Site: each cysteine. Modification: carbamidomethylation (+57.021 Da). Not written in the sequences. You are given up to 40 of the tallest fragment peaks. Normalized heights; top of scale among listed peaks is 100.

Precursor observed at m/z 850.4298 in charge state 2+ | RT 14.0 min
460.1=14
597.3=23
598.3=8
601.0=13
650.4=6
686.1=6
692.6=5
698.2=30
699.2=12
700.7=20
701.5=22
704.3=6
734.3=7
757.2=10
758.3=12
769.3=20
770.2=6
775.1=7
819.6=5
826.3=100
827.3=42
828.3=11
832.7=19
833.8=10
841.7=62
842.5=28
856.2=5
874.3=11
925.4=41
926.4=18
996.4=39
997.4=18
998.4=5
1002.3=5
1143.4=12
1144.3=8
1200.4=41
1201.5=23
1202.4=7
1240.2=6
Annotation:
| m/z | ion |
|---|---|
| 460.1 | y4 |
| 597.3 | y5 +H |
| 698.2 | y6 +T |
| 769.3 | y7 +A |
| 826.3 | y8 +G |
| 925.4 | y9 +V |
| 996.4 | y10 +A |
| 1143.4 | y11 +F |
| 1200.4 | y12 +G |
| 601.0 | y12^2+ |
| 650.4 | y13^2+ +V |
| 700.7 | y14^2+ +T |
| 704.3 | b7 |
| 874.3 | b9 +AV |
| 1002.3 | b11 +GA |
| 758.3 | y15^2+ or b8-NH3 |
| 841.7 | p-H2O^2+ |
| 598.3 | y5 isotope |
| 699.2 | y6 isotope |
| 770.2 | y7 isotope |
| 827.3 | y8 isotope |
| 926.4 | y9 isotope |
| 997.4 | y10 isotope |
| 1144.3 | y11 isotope |
| 1201.5 | y12 isotope |
Assignment: LADTVGFAVGATHNNGR (99%)
PTMs: none | Molecular formula: C72H114N24O24 | Monoisotopic mass: 1698.8438 Da | Mass error: +0.7 ppm | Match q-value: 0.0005 | From protein: Porin (oprB, A0A2P4RBE3) | Protein positions: 365-381 | Measured neutral mass: 1698.845 Da | Residues whose order the peaks leave open: L1-D3, N14-R17

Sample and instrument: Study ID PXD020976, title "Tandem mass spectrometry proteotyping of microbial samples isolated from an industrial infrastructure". enzyme=trypsin. Instrument for these spectra: LTQ Orbitrap. Fragment m/z values are accurate only to about 0.5.